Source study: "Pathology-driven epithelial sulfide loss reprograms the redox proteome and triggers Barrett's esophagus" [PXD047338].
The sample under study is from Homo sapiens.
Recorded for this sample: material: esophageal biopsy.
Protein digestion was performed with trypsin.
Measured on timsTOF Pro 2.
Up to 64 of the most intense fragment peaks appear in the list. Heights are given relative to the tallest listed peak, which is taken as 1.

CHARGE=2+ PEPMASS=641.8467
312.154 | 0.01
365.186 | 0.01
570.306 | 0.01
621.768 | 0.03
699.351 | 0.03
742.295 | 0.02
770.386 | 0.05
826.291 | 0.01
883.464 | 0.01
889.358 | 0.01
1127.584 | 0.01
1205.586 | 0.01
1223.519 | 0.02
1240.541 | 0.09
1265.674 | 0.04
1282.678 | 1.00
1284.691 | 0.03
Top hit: (pyro)-QLSALAEQQRR (0.60)
Marked peaks:
* 1282.678 = p
* 770.386 = y6-NH3
* 699.351 = y5-NH3
* 365.186 = b4-H2O
* 883.464 = y7-NH3
* 312.154 = b3
* 570.306 = y4-NH3